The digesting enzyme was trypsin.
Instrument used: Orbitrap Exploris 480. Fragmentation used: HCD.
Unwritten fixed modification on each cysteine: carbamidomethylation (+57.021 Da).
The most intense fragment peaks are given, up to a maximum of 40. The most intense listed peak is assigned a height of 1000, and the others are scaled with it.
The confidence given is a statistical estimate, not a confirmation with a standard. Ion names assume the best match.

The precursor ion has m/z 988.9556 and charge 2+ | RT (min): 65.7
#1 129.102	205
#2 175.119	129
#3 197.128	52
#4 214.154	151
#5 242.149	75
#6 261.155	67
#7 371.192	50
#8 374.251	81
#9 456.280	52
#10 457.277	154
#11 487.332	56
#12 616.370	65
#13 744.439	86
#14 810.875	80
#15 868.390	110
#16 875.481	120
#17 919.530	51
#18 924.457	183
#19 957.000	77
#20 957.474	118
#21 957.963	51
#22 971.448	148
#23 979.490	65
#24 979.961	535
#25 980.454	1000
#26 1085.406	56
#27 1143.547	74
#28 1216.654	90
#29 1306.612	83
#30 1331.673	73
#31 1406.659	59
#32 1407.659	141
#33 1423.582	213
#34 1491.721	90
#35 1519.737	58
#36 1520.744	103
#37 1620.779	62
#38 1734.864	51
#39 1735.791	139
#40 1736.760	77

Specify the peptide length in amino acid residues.
16 residues.

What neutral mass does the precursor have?
With 1.00728 as the proton mass, (m/z − 1.00728) × 2 = 1975.897 Da.

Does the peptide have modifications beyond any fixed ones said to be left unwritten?
None.

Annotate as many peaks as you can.
m/z 175.12: y1
m/z 374.25: y3
m/z 487.33: y4
m/z 616.37: y5
m/z 744.44: y6
m/z 875.48: y7
m/z 1216.65: y10
m/z 1331.67: y11
m/z 1491.72: y12
m/z 1620.78: y13
m/z 810.88: y13++
m/z 1735.79: y14
m/z 868.39: y14++
m/z 242.15: b2
m/z 1085.41: b9-NH3
m/z 214.15: a2
m/z 979.96: parent-H2O++
m/z 980.45: parent-NH3++
m/z 371.19: int. QEL

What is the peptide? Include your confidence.
QIDECDNNLMQELAKR
Estimated confidence: 99%
Probable co-eluting peptide: LKDVLTYYNYSGTPVNK/2 at m/z 988.01, with y2 261.16, b4 456.28, y4 457.28, y9 979.49, y12 1406.66, y13 1519.74